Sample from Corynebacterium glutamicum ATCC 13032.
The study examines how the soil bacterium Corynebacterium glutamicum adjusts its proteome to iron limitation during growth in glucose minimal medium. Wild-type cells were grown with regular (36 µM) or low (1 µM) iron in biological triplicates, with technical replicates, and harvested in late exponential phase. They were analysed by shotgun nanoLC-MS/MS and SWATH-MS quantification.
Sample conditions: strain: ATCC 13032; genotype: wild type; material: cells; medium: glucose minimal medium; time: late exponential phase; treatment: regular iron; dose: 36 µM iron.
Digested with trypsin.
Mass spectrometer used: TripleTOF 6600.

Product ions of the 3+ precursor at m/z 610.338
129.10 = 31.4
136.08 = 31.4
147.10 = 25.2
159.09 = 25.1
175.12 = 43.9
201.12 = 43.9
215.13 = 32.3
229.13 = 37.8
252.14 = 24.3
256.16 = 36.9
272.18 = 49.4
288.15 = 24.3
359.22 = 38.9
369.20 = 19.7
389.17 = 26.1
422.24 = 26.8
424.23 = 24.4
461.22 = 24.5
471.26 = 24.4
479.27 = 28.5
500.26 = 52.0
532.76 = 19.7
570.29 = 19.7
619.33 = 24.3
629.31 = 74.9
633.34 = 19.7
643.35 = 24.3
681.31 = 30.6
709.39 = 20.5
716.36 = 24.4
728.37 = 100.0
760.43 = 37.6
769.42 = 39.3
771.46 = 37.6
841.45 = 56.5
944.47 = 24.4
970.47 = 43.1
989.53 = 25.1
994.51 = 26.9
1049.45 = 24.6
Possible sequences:
1) NKLGFSIVEIVENNPR: 0.90
Modified residues: none
Matched intensity: 31%
Backbone bonds with an ion: 7 of 15
Source protein: 3-oxoacyl-(Acyl-carrier-protein) synthase (Cgl2495, Q8NMS0)
Protein positions: 1318-1333
Neutral mass: 1827.992 Da
Annotation: y(1) = 175.12 | y(2) = 272.18 | y(4) = 500.26 | y(5) = 629.31 | y(6) = 728.37 | b(7) = 760.43 | y(7) = 841.45